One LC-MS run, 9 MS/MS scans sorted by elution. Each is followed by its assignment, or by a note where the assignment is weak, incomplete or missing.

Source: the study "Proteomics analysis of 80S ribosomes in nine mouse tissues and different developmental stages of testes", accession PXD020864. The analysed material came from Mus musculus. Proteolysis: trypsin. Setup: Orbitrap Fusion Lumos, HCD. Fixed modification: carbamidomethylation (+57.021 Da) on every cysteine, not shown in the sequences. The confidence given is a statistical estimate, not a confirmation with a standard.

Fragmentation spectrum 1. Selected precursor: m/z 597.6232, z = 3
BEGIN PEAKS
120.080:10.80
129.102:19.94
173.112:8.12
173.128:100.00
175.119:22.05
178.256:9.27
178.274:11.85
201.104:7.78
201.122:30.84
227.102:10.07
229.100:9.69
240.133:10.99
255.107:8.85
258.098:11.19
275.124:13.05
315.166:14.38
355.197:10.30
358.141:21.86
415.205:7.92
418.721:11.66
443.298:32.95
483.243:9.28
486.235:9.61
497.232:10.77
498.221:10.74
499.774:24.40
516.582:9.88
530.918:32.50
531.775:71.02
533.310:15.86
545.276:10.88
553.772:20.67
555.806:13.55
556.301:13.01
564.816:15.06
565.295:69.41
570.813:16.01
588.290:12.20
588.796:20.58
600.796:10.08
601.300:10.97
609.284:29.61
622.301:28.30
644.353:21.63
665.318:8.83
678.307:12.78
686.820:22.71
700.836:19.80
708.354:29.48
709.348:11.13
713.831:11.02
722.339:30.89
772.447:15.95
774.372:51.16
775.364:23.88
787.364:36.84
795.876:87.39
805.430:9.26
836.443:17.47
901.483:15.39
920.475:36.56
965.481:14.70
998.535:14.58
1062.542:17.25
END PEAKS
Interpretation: TVFAEHISDECK[Carbamyl]RR 85%
Backbone bonds with an ion: 7 of 13; Taxon: Mus musculus
Fragment assignments: [(175.119, "y1"), (497.232, "y7++"), (553.772, "y8++"), (622.301, "y9++"), (686.820, "y10++"), (722.339, "y11++"), (795.876, "y12++"), (530.918, "y12+++"), (201.122, "b2"), (774.372, "y5-NH3"), (678.307, "y10-NH3++"), (713.831, "y11-NH3++"), (787.364, "y12-NH3++"), (173.128, "a2"), (120.080, "imm F")]

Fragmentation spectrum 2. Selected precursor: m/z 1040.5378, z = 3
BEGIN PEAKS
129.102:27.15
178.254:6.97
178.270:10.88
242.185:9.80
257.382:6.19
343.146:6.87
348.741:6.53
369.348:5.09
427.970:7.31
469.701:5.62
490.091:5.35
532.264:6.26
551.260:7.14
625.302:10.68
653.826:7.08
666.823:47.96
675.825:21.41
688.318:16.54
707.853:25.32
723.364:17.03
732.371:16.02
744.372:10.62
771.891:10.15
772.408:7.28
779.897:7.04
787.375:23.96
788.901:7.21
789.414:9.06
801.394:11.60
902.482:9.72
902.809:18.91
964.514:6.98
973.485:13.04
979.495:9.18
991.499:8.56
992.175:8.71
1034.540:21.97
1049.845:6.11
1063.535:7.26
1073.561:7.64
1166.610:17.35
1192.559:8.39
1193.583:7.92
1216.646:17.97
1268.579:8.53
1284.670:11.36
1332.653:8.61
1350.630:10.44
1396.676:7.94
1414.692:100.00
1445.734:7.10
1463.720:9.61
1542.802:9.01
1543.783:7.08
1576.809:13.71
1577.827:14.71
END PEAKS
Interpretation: ALNDHHVYLEGTLLKPNMVTAGHACTKK picked at isotope +1 90%
Backbone bonds with an ion: 13 of 27; Taxon: Mus musculus
Fragment assignments: [(744.372, "y6"), (801.394, "y7"), (973.485, "y9"), (1414.692, "y13"), (707.853, "y13++"), (1542.802, "y14"), (771.891, "y14++"), (1166.610, "y21++"), (1284.670, "y23++"), (551.260, "b5"), (688.318, "b6"), (787.375, "b7"), (1063.535, "b9"), (532.264, "b9++"), (1192.559, "b10"), (625.302, "b11++"), (1350.630, "b12"), (675.825, "b12++"), (1463.720, "b13"), (732.371, "b13++"), (1576.809, "b14"), (788.901, "b14++"), (1073.561, "b19++"), (129.102, "y1-H2O"), (1396.676, "y13-H2O"), (1332.653, "b12-H2O"), (666.823, "b12-H2O++"), (1445.734, "b13-H2O"), (723.364, "b13-H2O++"), (779.897, "b14-H2O++"), (1034.540, "p-NH3+++"), (242.185, "LK internal")]

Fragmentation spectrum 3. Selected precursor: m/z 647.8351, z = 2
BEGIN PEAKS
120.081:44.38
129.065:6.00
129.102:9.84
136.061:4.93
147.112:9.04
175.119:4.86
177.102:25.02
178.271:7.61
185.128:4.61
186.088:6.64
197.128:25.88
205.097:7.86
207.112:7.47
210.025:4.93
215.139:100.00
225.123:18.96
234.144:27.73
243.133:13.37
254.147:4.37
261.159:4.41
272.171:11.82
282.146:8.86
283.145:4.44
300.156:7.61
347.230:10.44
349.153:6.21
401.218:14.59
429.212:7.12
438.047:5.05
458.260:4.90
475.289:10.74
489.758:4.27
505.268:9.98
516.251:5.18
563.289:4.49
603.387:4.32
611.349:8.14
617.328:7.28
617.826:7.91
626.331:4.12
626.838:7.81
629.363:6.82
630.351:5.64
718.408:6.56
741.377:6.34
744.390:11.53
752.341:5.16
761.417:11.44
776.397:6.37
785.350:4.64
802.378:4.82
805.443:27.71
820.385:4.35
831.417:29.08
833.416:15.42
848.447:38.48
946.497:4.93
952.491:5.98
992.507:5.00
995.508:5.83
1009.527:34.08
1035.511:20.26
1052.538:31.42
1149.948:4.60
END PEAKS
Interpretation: EIGFSDK[Carbamyl]QISK 90%
Backbone bonds with an ion: 8 of 10; Taxon: Mus musculus
Fragment assignments: [(147.112, "y1"), (234.144, "y2"), (347.230, "y3"), (475.289, "y4"), (761.417, "y6"), (848.447, "y7"), (995.508, "y8"), (1052.538, "y9"), (243.133, "b2"), (300.156, "b3"), (820.385, "b7"), (129.102, "y1-H2O"), (458.260, "y4-NH3"), (629.363, "y5-NH3"), (744.390, "y6-NH3"), (831.417, "y7-NH3"), (1035.511, "y9-NH3"), (225.123, "b2-H2O"), (282.146, "b3-H2O"), (429.212, "b4-H2O"), (516.251, "b5-H2O"), (802.378, "b7-H2O"), (215.139, "a2"), (177.102, "GF-CO internal"), (205.097, "GF internal"), (120.081, "imm F")]

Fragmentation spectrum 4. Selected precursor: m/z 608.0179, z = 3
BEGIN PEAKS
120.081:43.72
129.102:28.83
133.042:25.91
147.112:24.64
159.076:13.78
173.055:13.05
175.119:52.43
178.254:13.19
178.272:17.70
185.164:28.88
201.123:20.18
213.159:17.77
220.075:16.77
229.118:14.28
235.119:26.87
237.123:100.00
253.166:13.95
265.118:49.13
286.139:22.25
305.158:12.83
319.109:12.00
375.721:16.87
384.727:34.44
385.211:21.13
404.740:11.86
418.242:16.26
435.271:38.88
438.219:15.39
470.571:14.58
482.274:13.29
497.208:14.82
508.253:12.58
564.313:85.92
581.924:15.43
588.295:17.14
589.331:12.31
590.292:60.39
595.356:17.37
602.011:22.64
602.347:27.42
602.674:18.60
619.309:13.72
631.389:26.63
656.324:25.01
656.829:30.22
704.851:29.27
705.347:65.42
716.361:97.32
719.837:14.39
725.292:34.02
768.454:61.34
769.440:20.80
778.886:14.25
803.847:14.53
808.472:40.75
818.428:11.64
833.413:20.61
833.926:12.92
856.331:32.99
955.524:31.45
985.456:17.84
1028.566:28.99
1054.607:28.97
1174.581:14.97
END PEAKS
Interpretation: IRPDIVNFVHTNLRK 99%
Backbone bonds with an ion: 7 of 14; Taxon: Mus musculus
Fragment assignments: [(147.112, "y1"), (631.389, "y5"), (768.454, "y6"), (384.727, "y6++"), (482.274, "b4"), (595.356, "b5"), (808.472, "b7"), (404.740, "b7++"), (955.524, "b8"), (1054.607, "b9"), (129.102, "y1-H2O"), (375.721, "y6-H2O++"), (253.166, "b2-NH3"), (175.119, "b3-H2O++"), (602.011, "p-H2O+++"), (602.347, "p-NH3+++"), (120.081, "imm F")]

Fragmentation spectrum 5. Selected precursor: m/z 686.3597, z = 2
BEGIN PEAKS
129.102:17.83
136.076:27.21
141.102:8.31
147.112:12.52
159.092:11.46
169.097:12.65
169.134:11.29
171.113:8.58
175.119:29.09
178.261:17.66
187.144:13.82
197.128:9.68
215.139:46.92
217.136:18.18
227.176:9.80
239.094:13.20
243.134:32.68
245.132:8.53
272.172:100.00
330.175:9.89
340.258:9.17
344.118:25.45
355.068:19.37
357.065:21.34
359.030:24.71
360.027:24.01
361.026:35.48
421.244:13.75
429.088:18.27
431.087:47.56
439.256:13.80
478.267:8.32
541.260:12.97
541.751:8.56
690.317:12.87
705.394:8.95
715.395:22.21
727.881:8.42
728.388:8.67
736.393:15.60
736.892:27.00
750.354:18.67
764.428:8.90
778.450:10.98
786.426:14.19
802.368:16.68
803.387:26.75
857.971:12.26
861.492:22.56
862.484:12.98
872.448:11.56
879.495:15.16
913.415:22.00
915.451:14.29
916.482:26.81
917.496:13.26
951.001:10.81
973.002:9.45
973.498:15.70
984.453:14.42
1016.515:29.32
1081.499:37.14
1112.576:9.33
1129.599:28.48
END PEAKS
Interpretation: ELLTLDEK[Carbamyl]DPR 90%
Backbone bonds with an ion: 5 of 10; Taxon: Mus musculus
Fragment assignments: [(175.119, "y1"), (272.172, "y2"), (802.368, "y6"), (915.451, "y7"), (243.134, "b2"), (439.256, "b4-H2O"), (215.139, "a2")]

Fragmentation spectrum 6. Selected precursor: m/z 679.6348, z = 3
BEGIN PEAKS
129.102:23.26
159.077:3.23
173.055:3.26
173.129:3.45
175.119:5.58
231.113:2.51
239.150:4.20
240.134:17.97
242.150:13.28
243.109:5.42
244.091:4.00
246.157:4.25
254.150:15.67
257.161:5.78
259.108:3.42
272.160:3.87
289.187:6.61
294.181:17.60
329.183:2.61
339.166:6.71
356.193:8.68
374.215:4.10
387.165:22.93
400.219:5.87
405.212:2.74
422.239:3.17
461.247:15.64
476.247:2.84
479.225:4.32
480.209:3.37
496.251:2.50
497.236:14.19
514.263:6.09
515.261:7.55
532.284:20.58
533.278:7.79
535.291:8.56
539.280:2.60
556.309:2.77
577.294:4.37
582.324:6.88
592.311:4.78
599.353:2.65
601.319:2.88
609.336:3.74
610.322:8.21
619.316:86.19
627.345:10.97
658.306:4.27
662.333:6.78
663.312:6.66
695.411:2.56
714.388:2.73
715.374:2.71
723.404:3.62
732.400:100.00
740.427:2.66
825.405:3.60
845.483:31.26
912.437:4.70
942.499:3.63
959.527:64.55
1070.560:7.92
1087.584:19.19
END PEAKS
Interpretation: none found

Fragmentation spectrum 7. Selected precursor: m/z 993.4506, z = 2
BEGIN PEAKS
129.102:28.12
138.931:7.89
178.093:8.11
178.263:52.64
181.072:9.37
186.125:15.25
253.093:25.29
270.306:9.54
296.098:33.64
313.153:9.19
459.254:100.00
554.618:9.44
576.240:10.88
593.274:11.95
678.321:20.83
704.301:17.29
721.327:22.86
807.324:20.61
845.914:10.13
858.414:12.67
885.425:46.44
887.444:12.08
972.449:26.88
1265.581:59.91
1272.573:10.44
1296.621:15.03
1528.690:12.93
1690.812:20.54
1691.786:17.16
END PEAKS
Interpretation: [Carbamyl]-HDPSLQPWSASYDPGSAK 40%
Fragment assignments: [(459.254, "y5"), (1265.581, "y12"), (1690.812, "y16"), (845.914, "y16++"), (181.072, "b1"), (296.098, "b2"), (593.274, "b5"), (721.327, "b6"), (129.102, "y1-H2O"), (704.301, "b6-NH3"), (313.153, "PGSA internal")]

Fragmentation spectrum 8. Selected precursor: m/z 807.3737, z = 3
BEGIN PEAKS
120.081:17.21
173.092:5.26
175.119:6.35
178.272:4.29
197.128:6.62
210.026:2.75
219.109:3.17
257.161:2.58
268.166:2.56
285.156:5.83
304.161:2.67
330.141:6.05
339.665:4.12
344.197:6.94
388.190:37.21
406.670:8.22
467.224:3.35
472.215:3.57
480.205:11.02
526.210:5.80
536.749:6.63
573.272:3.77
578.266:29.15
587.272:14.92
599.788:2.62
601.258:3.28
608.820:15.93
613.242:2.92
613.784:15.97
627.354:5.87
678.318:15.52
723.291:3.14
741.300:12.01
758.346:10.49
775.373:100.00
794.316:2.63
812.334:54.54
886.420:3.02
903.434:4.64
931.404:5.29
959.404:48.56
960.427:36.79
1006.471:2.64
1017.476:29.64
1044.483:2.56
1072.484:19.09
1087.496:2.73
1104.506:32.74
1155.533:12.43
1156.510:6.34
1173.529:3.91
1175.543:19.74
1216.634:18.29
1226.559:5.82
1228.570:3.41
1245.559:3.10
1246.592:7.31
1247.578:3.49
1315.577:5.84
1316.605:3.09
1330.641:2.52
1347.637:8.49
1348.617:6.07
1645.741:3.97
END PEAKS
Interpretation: [Carbamyl]-MNHTSQAFITAASGGQPPNYER 65%
Fragment assignments: [(175.119, "y1"), (304.161, "y2"), (467.224, "y3"), (678.318, "y5"), (339.665, "y5++"), (775.373, "y6"), (388.190, "y6++"), (903.434, "y7"), (1017.476, "y9"), (1104.506, "y10"), (1175.543, "y11"), (1246.592, "y12"), (1347.637, "y13"), (1245.559, "b11"), (1316.605, "b12"), (1645.741, "b16"), (758.346, "y6-NH3"), (472.215, "y8-NH3++"), (1228.570, "y12-H2O"), (1156.510, "b10-H2O"), (173.092, "TA internal"), (330.141, "SGGQ internal"), (601.258, "PPNYE internal"), (120.081, "imm F")]

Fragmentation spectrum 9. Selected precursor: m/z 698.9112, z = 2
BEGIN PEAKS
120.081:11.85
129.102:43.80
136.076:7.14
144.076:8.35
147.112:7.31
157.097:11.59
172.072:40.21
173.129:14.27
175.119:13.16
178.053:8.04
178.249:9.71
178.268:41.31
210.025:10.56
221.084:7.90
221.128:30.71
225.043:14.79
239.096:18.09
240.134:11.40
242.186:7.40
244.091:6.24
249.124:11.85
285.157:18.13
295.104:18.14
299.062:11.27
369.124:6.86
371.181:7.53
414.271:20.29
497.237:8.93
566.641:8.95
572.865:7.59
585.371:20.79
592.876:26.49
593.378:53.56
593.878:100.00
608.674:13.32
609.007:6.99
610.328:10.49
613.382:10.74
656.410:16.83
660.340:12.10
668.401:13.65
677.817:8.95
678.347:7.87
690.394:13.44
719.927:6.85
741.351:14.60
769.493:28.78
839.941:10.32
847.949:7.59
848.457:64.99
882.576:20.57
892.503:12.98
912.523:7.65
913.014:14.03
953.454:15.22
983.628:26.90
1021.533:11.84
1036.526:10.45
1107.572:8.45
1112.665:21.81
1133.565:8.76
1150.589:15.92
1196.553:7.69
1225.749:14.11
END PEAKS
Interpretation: [Carbamyl]-QLETILNKPGLK 90%
Backbone bonds with an ion: 8 of 11; Taxon: Mus musculus
Fragment assignments: [(147.112, "y1"), (414.271, "y4"), (656.410, "y6"), (769.493, "y7"), (882.576, "y8"), (983.628, "y9"), (1112.665, "y10"), (1225.749, "y11"), (613.382, "y11++"), (172.072, "b1"), (285.157, "b2"), (129.102, "y1-H2O"), (242.186, "y2-H2O"), (497.237, "b4-H2O"), (610.328, "b5-H2O"), (144.076, "a1"), (690.394, "p-NH3++")]